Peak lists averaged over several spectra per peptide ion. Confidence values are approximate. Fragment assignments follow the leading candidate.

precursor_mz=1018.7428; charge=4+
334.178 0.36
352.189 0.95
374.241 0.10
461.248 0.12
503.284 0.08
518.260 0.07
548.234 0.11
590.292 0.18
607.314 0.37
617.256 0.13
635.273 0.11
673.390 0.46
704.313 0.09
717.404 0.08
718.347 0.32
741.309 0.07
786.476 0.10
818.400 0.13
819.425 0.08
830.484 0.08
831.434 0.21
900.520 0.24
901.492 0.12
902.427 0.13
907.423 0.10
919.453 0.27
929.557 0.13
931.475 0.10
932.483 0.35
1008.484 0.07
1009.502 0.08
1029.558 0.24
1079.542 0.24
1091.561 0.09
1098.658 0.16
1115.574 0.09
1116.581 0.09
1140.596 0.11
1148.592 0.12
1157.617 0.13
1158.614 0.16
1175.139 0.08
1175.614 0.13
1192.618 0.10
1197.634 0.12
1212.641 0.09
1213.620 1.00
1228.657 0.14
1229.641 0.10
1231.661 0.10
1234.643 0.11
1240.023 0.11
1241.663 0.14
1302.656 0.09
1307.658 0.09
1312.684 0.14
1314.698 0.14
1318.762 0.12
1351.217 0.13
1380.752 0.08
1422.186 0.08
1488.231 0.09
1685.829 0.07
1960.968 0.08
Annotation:
- y(4), 374.241
- y(5), 503.284
- b(5), 548.234
- b(6)-H2O, 617.256
- b(6), 635.273
- y(7), 673.390
- y(8), 786.476
- y(9), 900.520
- y(10), 1029.558
- y(11)-NH3, 1140.596
- y(11), 1157.617
- y(11) iso1, 1158.614
- y(12), 1228.657
- y(12) iso1, 1229.641
- y(24)++, 1231.661
Best match: SDPFTSPLC[+57.0215]EFDN[+0.9840]VLLTPHIGGSTQEAQENIGLEVAGK
ID confidence: 90%
Modifications: carbamidomethylation on C9 and deamidation on N13
Intensity explained: 22%

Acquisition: Derived from Escherichia coli. Acquired with HCD fragmentation.